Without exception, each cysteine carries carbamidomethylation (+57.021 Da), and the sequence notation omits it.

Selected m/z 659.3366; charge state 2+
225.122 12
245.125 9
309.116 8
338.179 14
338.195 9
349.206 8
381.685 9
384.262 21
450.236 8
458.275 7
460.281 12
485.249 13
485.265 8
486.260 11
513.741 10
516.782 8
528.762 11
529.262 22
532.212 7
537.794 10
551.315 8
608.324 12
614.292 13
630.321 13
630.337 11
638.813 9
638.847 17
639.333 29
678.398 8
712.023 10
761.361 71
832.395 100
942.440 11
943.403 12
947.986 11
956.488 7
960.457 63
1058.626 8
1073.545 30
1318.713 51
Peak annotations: [(338.179, "y2 +YR"), (485.249, "y3 +F"), (614.292, "y4 +E"), (761.361, "y5 +F"), (832.395, "y6 +A"), (960.457, "y7 +Q"), (1073.545, "y8 +I"), (942.440, "y7-H2O"), (528.762, "y8-NH3 2+")]
Candidate: LMIQAFEFYR
Confidence: 99%
Other possibilities: none
Formula: C63H92N14O15S; Theoretical neutral mass: 1316.6587 Da; Error: -0.1 ppm; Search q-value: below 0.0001; Order taken from the database: L1-M2, Y9-R10

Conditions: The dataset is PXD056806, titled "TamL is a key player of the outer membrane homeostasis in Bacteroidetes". The sample derives from Flavobacterium johnsoniae. Experimental condition: medium: CYE medium. For digestion, trypsin was used. Spectra from timsTOF Pro.